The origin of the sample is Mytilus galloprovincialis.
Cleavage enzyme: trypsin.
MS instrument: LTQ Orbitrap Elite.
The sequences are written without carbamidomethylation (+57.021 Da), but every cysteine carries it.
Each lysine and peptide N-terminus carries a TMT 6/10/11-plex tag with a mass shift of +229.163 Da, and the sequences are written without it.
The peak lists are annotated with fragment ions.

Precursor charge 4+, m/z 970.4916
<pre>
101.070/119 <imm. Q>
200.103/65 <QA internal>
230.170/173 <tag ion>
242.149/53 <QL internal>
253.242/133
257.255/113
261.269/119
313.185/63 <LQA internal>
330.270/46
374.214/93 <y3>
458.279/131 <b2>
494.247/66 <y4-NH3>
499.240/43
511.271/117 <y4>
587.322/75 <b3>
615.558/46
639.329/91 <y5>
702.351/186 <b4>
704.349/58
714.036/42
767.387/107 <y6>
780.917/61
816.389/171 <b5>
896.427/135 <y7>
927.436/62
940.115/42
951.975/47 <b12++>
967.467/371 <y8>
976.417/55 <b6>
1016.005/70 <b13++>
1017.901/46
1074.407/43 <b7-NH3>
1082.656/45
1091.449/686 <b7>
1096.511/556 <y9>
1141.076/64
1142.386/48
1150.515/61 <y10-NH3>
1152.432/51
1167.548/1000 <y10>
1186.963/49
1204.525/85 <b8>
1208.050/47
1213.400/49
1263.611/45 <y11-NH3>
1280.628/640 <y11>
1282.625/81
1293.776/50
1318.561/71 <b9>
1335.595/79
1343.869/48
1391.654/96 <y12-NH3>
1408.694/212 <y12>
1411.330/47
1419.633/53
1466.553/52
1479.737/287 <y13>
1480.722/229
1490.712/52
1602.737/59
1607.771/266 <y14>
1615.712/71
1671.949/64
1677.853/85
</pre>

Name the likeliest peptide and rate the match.
LDEDNCDLNKQVQQLQAQLAEAEQQHAQR [99%]